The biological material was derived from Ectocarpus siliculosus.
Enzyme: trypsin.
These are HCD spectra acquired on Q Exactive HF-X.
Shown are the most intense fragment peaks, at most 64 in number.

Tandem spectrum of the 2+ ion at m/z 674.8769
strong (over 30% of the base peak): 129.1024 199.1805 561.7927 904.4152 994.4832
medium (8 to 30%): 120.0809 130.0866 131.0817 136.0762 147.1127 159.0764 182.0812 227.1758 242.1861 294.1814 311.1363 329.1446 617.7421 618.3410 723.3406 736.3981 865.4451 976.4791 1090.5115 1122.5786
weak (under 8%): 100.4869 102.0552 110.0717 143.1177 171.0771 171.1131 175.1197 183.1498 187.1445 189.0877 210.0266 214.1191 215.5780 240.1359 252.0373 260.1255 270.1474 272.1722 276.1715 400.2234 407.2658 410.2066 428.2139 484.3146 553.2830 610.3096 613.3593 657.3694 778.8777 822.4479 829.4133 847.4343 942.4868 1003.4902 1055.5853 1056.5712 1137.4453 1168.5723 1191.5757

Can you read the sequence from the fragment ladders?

The neutral mass of the precursor (m/z 674.8769, 2+) is 1347.739 Da.

For the y series, read from the C-terminus and start from water plus a proton (19.018):
y1 147.1127: +128.0949 = K
y2 294.1814: +147.0687 = F
y3 407.2658: +113.0844 = L/I
y(n) 736.3981: +329.1323 = a stretch that the mass alone does not identify
y(n) 865.4451: +129.0470 = E
y(n) 994.4832: +129.0381 = E
y(n) 1122.5786: +128.0954 = K
The gap from the last y ion to the whole peptide (MH+) is 226.17, which corresponds to possibly L/I + L/I

Reading the b ions from the N-terminus, with a proton (1.007) as the start:
b2 227.1758: +226.1685 = possibly L/I + L/I
b4 484.3146: +257.1388 = perhaps E + K, or R + T (order unknown)
b5 613.3593: +129.0447 = E
b(n) 942.4868: +329.1275 = a stretch that the mass alone does not identify
b(n) 1055.5853: +113.0985 = L/I
Subtract the last b ion from the whole peptide (MH+, less water): 275.15 = perhaps F + K (order unknown)

Putting the steps together: <226.1685>KEE<329.1275>LFK. This is not a full sequence. Read L as L or I.

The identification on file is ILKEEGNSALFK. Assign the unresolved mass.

IL accounts for the 226.1685 gap (calc. 226.168).
GNSA accounts for the 329.1275 gap (calc. 329.134).
The whole peptide comes to 1347.740 Da, against 1347.739 measured.

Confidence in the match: secure
Interpreted peaks: imm(E) at 102.0552, imm(F) at 120.0809, y1-H2O at 129.1024, y1-NH3 at 130.0866, internal SA-CO at 131.0817, y1 at 147.1127, internal SA at 159.0764, a2 at 199.1805, b2 at 227.1758, internal LK at 242.1861, y2-H2O at 276.1715, y2 at 294.1814, y3 at 407.2658, b4 at 484.3146, y10-NH3^2+ at 553.2830, y10^2+ at 561.7927, b5 at 613.3593, y11^2+ at 618.3410, y7 at 736.3981, y8-H2O at 847.4343, y8 at 865.4451, b9 at 942.4868, y9-H2O at 976.4791, y9 at 994.4832, b10 at 1055.5853, y10 at 1122.5786